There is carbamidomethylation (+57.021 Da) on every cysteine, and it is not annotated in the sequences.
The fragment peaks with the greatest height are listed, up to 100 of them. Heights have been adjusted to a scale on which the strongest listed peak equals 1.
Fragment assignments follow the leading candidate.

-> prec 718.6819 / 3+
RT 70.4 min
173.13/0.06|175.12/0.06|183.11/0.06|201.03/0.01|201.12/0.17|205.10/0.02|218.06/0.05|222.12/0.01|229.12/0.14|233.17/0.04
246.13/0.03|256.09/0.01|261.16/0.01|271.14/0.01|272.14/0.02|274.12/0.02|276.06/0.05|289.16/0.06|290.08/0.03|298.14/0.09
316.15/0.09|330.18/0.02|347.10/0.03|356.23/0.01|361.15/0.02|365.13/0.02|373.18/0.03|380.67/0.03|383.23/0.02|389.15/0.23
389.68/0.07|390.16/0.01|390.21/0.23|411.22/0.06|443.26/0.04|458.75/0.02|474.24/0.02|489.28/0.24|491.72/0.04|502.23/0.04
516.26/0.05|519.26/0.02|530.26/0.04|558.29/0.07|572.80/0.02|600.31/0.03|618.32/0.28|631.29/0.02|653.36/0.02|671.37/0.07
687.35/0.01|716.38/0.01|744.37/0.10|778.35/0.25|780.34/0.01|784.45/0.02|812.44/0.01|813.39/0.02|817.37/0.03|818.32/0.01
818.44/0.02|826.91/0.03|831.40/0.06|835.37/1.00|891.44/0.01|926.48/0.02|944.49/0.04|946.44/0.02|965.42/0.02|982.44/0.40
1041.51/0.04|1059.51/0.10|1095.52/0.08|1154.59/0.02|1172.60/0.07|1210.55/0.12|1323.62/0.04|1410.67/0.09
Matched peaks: 175.12 [y1], 201.12 [a2], 205.10 [FG internal], 218.06 [GC internal], 229.12 [b2], 233.17 [LF-28 internal], 246.13 [CL-28 internal], 261.16 [LF internal], 272.14 [y2-17], 274.12 [CL internal], 276.06 [DC internal], 289.16 [y2], 290.08 [CE internal], 298.14 [SLD-18 internal], 316.15 [SLD internal], 330.18 [K(+114.04)S internal], 347.10 [GCE internal], 356.23 [LK(+114.04) internal], 361.15 [a3], 365.13 [FGC internal], 373.18 [y3-17], 380.67 [y6-18^2], 389.15 [b3], 389.68 [y6^2], 390.21 [y3], 443.26 [LK(+114.04)S internal], 474.24 [a4], 489.28 [y4], 491.72 [y8^2], 502.23 [b4], 516.26 [CLK(+114.04) internal], 530.26 [b8^2], 558.29 [K(+114.04)SLD internal], 600.31 [y5-18], 618.32 [y5], 631.29 [DCLK(+114.04) internal], 716.38 [a5], 744.37 [b5], 778.35 [y6], 813.39 [b6-18], 817.37 [y7-18], 826.91 [y13^2], 831.40 [b6], 835.37 [y7], 926.48 [b7-18], 944.49 [b7], 965.42 [y8-17], 982.44 [y8], 1041.51 [b8-18], 1059.51 [b8], 1095.52 [y9], 1154.59 [b9-18], 1172.60 [b9], 1210.55 [y10], 1410.67 [y12]
Interpretation: LDCLK(+114.04)SLDLFGCEVTNR (confidence 0.99)
Modified residues: a diglycine remnant of ubiquitin on K5; Error: -0.3 ppm; Bond coverage: 15 of 16; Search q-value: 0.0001; Species: Mus musculus; Order taken from the database: L1-D2

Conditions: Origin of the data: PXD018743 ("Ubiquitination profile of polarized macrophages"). The sample originates from Mus musculus. Sample conditions: material: macrophages; treatment: lipopolysaccharide; extract: K-ε-GG ubiquitin remnant peptide enrichment. The digesting enzyme was trypsin. Data were collected with HCD fragmentation on Q Exactive.